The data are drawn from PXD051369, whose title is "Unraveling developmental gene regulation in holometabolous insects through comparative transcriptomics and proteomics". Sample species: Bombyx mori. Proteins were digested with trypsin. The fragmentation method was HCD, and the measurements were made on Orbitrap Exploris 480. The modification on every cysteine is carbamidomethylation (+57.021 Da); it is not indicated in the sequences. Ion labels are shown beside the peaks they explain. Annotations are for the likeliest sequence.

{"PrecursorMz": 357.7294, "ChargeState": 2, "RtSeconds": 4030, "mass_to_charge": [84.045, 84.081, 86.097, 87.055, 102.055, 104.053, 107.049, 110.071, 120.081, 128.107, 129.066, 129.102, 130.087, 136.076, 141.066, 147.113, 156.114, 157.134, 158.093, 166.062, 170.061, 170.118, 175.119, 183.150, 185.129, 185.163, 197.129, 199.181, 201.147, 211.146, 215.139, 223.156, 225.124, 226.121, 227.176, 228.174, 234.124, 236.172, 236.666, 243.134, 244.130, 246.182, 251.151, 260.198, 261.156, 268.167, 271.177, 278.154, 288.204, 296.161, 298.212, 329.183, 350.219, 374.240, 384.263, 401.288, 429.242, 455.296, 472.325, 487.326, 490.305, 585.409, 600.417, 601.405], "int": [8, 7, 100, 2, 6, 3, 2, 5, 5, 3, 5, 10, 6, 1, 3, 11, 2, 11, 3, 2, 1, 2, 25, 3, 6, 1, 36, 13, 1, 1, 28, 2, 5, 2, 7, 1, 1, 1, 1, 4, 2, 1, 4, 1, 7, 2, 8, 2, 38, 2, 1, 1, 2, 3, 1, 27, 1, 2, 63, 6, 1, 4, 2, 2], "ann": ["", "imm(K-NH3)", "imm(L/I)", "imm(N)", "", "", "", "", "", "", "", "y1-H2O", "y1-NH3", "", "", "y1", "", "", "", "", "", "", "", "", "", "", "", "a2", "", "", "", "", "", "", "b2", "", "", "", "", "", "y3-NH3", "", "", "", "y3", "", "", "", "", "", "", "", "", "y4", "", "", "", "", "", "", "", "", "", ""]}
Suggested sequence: IINLGGK
P(correct): 90%
Next best: none
Elemental formula: C32H59N9O9
Precursor mass error: +0.9 ppm
Share of listed intensity explained: 32%
Cleavages seen: 4 of 6
Protein match: 5-oxoprolinase (A0A8R2GCF5)
Taxon: Bombyx mori
Stretches of unproven order: none